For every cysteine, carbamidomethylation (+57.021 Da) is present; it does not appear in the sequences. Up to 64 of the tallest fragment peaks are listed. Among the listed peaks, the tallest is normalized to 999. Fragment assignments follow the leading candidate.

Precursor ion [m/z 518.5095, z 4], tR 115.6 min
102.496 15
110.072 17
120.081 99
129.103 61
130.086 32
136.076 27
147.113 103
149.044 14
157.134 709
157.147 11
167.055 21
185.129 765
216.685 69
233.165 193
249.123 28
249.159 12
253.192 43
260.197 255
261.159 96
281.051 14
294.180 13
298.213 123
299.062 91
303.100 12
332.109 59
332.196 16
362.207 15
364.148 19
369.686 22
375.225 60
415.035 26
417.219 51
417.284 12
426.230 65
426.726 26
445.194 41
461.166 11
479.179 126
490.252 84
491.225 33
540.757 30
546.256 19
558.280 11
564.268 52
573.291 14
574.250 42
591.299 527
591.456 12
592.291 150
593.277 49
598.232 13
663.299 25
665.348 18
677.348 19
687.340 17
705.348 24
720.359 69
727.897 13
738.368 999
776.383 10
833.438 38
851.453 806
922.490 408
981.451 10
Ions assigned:
y1 147.113
y2 294.180
y5 665.348
b8 981.451
b8^2+ 491.225
b9^2+ 540.757
b16^3+ 593.277
y1-H2O 129.103
y1-NH3 130.086
immonium H 110.072
immonium F 120.081
Proposed sequence: STHEFLHEVPAASEEIFK
Confidence: 0.90
Elemental formula: C94H139N23O30
Monoisotopic mass: 2070.0058 Da
Precursor error: +1.5 ppm
Matched intensity: 7%
Precursor neutral mass: 2070.009 Da
Order taken from the database: S1-E8, P10-S13, E14-I16
Probable second peptide in the scan: LAIFTDDIK (2+), giving b2 185.129, y2 260.197, b3 298.213, y3 375.225, y4 490.252, y5 591.299, y6 738.368, b7 776.383, y7 851.453, y8 922.490

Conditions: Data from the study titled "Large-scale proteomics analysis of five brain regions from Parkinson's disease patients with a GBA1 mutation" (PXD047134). Species: Homo sapiens. Sample conditions: material: brain tissue; clinical group: idiopathic Parkinson's disease. Proteolysis: trypsin. Spectra were recorded on Q Exactive HF using HCD fragmentation.